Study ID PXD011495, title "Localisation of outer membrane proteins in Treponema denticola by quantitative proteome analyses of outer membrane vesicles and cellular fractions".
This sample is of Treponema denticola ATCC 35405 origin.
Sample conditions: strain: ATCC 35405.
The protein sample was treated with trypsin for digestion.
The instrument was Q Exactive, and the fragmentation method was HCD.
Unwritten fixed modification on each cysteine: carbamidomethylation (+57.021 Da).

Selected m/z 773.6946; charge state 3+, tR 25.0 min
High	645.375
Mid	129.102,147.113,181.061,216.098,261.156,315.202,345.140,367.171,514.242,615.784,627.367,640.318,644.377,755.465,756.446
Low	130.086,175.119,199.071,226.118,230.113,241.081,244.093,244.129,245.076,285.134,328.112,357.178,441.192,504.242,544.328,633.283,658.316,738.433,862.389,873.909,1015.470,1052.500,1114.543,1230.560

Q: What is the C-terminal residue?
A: Lysine, symbol K.

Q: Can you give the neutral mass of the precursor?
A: That works out to 2318.062 Da: (m/z − 1.00728) × 3.

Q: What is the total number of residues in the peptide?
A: 19 residues in total.

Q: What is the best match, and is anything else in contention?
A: SQELDKREEDVQTQENENK
Certainty: 99%

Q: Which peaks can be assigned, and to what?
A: 129.102 y1-H2O; 130.086 y1-NH3; 147.113 y1; 199.071 b2-NH3; 216.098 b2; 244.129 y2-NH3; 261.156 y2; 328.112 b3-NH3; 345.140 b3; 504.242 y4; 615.784 b10++; 633.283 y5; 862.389 y7; 873.909 y14++; 1052.500 y17++; 1230.560 b10

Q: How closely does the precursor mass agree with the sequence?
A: With a calculated m/z of 773.6947, the error comes to -0.1 ppm.

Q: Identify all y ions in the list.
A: y1, y2, y4, y5, y7, y14 and y17.